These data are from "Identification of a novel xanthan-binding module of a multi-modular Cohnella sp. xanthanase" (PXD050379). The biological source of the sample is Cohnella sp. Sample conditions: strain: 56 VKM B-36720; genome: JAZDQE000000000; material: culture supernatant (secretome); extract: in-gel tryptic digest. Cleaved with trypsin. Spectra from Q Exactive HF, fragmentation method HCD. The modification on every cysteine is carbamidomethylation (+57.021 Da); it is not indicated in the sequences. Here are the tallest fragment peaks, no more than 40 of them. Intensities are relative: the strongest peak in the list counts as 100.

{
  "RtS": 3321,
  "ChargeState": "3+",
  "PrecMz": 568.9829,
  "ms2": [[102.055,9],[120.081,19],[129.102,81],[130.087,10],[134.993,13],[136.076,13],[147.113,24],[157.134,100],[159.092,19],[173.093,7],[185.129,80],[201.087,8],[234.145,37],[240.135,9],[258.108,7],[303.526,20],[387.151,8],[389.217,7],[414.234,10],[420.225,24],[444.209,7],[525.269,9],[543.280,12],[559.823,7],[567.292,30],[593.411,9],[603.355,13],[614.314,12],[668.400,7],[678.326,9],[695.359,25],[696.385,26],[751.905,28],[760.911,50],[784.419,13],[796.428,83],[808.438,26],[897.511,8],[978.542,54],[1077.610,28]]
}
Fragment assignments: 102.055 immonium E | 120.081 immonium F | 129.102 y1-H2O | 130.087 y1-NH3 | 147.113 y1 | 157.134 a2 | 159.092 immonium W | 173.093 int AE-CO | 185.129 b2 | 201.087 int AE | 234.145 y2 | 258.108 int AEG | 387.151 int AEGE | 389.217 int LQF | 414.234 int GEKV | 420.225 y3 | 444.209 int EGEK | 567.292 y4 | 603.355 y10++ | 678.326 y5-NH3 | 695.359 y5 | 696.385 y12++ | 751.905 y13-H2O++ | 760.911 y13++ | 784.419 b8 | 796.428 y14++ | 808.438 y6 | 897.511 b9 | 978.542 y8 | 1077.610 y9
Matches: {"IAEGEKVGILQFWSK": "99%"}
Formula: C80H125N19O22
Precursor error: +1.3 ppm
Share of listed intensity explained: 89%
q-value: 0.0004
Source protein: ABC transporter substrate-binding protein (KB449_34325, A0ABT6TT71)
Location: 211-225